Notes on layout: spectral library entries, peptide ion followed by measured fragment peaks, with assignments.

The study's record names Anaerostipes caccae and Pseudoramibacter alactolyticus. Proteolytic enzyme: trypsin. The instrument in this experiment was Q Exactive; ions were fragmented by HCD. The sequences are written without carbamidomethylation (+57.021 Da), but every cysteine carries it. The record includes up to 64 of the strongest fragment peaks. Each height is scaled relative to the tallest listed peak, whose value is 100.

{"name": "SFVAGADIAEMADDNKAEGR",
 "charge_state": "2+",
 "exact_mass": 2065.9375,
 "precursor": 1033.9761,
 "peakList": [[175.119, 4.6, "y1+"], [201.122, 3.3], [207.112, 32.7, "a2+"], [228.134, 2.9, "internal-VAG"], [232.140, 16.6, "y2+"], [235.107, 49.7, "b2+"], [289.154, 3.9], [315.129, 21.6, "internal-AGAD"], [329.181, 2.9, "internal-KAE"], [334.175, 40.5, "b3+"], [361.183, 7.8, "y3+"], [400.218, 6.8], [405.213, 10.2, "b4+"], [414.198, 12.8], [428.214, 6.3], [432.218, 14.5, "y4+"], [444.225, 7.6, "b5-H2O+"], [462.234, 8.5, "b5+"], [505.278, 6.3, "a6+"], [515.266, 6.0, "b6-H2O+"], [516.253, 3.1], [533.272, 9.0, "b6+"], [560.318, 5.3, "y5+"], [602.303, 4.3], [628.295, 3.9], [630.287, 6.1, "b7-H2O+"], [648.295, 23.6, "b7+"], [653.796, 4.2], [674.358, 31.6, "y6+"], [710.834, 4.6], [733.381, 4.2], [743.379, 3.8, "b8-H2O+"], [761.388, 7.7, "b8+"], [767.846, 4.1, "y14++"], [789.383, 29.8, "y7+"], [803.365, 2.8, "y15++"], [814.414, 2.7, "b9-H2O+"], [831.875, 9.4, "y16++"], [832.397, 6.9], [858.403, 3.5], [863.782, 2.8], [867.394, 15.7, "y17++"], [904.416, 21.5, "y8+"], [905.403, 4.6], [916.925, 6.2, "y18++"], [961.451, 2.8, "b10+"], [975.449, 39.4, "y9+"], [1024.979, 3.7, "p-H2O++"], [1092.510, 3.2, "b11+"], [1106.486, 47.3, "y10+"], [1217.511, 7.8, "y11-H2O+"], [1219.466, 4.3], [1235.533, 47.2, "y11+"], [1288.533, 2.9], [1289.548, 4.8, "y12-NH3+"], [1306.568, 100.0, "y12+"], [1419.646, 37.4, "y13+"], [1534.680, 51.5, "y14+"], [1605.705, 16.1, "y15+"], [1644.723, 4.3, "y16-H2O+"], [1662.738, 45.8, "y16+"], [1733.773, 35.9, "y17+"], [1832.823, 8.3], [1833.849, 4.0]]}
Conf.: 99%

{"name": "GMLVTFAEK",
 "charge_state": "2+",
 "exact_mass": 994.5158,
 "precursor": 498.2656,
 "peakList": [[70.066, 31.0], [72.078, 3.8], [72.081, 34.0, "V immonium"], [74.061, 6.1, "T immonium"], [84.045, 9.6, "E-H2O immonium"], [84.081, 17.9, "K-NH3 immonium"], [86.097, 100.0, "L/I immonium"], [87.056, 3.5], [88.040, 6.6], [98.072, 3.5], [101.071, 5.7], [102.055, 15.2, "E immonium"], [104.053, 6.8, "M immonium"], [110.072, 12.2], [112.087, 3.3], [113.071, 30.9], [114.067, 2.7], [115.087, 3.3], [120.081, 20.5, "F immonium"], [126.103, 2.7], [128.082, 2.7], [129.102, 18.6, "y1-H2O+"], [130.087, 8.1, "y1-NH3+"], [136.076, 28.6], [141.102, 3.0], [147.113, 14.6, "y1+"], [152.071, 3.5], [155.082, 6.6], [157.133, 3.4], [158.093, 4.5], [161.074, 15.7, "a2+"], [173.092, 5.6], [173.128, 3.6, "internal-VT-CO"], [175.087, 2.9], [175.119, 9.0], [183.113, 2.7, "internal-VT-H2O"], [185.165, 10.1, "internal-LV-CO"], [189.070, 15.1, "b2+"], [201.124, 51.0, "internal-VT"], [203.121, 4.3], [211.144, 2.6], [213.161, 4.4, "internal-LV"], [216.123, 3.2], [217.136, 3.2], [221.129, 2.7], [226.118, 3.4], [227.104, 2.7], [229.118, 4.6], [234.144, 9.1], [244.094, 2.7], [249.160, 6.5], [260.197, 2.9], [272.171, 2.7], [302.152, 5.7, "b3+"], [320.159, 3.5, "internal-TFA"], [347.191, 4.0, "y3+"], [347.229, 4.1], [494.261, 3.5, "y4+"], [513.276, 2.9], [595.309, 19.7, "y5+"], [642.316, 6.5], [694.378, 14.5, "y6+"], [718.420, 3.5], [807.457, 6.6, "y7+"]]}
Conf.: 99%

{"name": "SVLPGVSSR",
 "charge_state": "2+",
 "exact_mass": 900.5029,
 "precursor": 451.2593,
 "peakList": [[70.066, 33.4, "P immonium"], [72.081, 12.9, "V immonium"], [74.061, 1.3], [75.056, 1.2], [77.545, 1.0], [84.045, 1.1], [84.081, 2.1], [84.722, 1.0], [86.097, 68.4, "L/I immonium"], [87.056, 2.4], [99.075, 1.0], [102.055, 1.9], [110.072, 2.7], [112.087, 2.0, "R-NH3 immonium"], [113.289, 1.0], [114.092, 1.3], [115.086, 1.4], [120.081, 2.1], [127.087, 1.8, "internal-PG-CO"], [129.103, 3.8], [135.138, 1.1], [136.076, 5.1], [138.479, 1.1], [143.118, 1.3], [147.113, 1.6], [155.082, 10.8, "internal-PG"], [157.222, 1.0], [158.093, 1.8, "y1-NH3+"], [159.077, 2.1], [159.113, 57.1, "a2+"], [167.121, 1.1], [175.119, 4.7, "y1+"], [186.088, 1.5], [187.108, 70.5, "b2+"], [194.744, 1.2], [199.108, 1.1], [211.145, 1.4, "internal-LP"], [211.192, 1.0], [212.103, 1.0], [245.126, 1.2, "y2-NH3+"], [254.150, 4.0, "internal-PGV"], [255.171, 3.5], [262.152, 1.8, "y2+"], [300.192, 4.5, "b3+"], [301.667, 86.6, "y6++"], [323.175, 1.3], [341.181, 2.2, "internal-PGVS"], [344.994, 1.1], [349.184, 7.9, "y3+"], [358.210, 8.4, "y7++"], [400.195, 2.0], [445.237, 1.5], [448.253, 5.3, "y4+"], [465.489, 1.1], [505.273, 30.0, "y5+"], [516.320, 1.2], [542.295, 1.6], [574.354, 2.0], [584.307, 3.2], [585.300, 5.2, "y6-NH3+"], [602.326, 100.0, "y6+"], [697.388, 1.3], [715.410, 14.5, "y7+"]]}
Conf.: 99%

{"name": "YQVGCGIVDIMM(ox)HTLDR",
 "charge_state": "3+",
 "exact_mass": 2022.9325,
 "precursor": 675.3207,
 "peakList": [[143.118, 11.3], [147.113, 9.2], [153.927, 6.7], [155.118, 6.9], [157.098, 7.9], [168.262, 7.4], [169.132, 7.6], [171.113, 8.8], [175.118, 18.9, "y1+"], [181.097, 52.0], [184.072, 10.1], [185.091, 7.5], [185.128, 10.4], [199.181, 10.7], [201.123, 9.1], [215.139, 9.0], [218.060, 18.0], [229.156, 7.9], [264.133, 8.4, "a2+"], [275.079, 15.2, "internal-GCG"], [275.105, 19.6, "b2-NH3+"], [292.130, 100.0, "b2+"], [344.957, 9.5], [360.166, 11.2], [364.165, 12.1], [388.165, 15.3, "internal-GCGI"], [406.995, 10.4], [459.240, 27.0], [487.238, 18.4], [504.280, 20.8, "y4+"], [574.269, 12.9, "y9++"], [615.290, 16.5, "y10-NH3++"], [623.805, 17.2, "y10++"], [631.328, 19.0], [641.337, 19.5, "y5+"], [647.211, 16.3], [663.354, 11.1], [708.853, 14.3, "y12++"], [715.020, 14.6], [719.384, 12.4], [724.374, 15.3, "y6-CH4SO+"], [739.319, 14.1], [788.370, 17.2, "y6+"], [817.378, 20.6, "y14++"], [817.891, 16.6], [855.415, 29.6, "y7-CH4SO+"], [919.414, 27.5, "y7+"], [928.460, 12.7], [1033.498, 18.0], [1083.532, 43.5, "y9-CH4SO+"], [1084.507, 13.0], [1147.528, 35.6, "y9+"], [1182.600, 37.3, "y10-CH4SO+"], [1246.585, 29.1, "y10+"], [1247.603, 25.1], [1306.594, 14.9], [1688.462, 15.9]]}
Conf.: 95%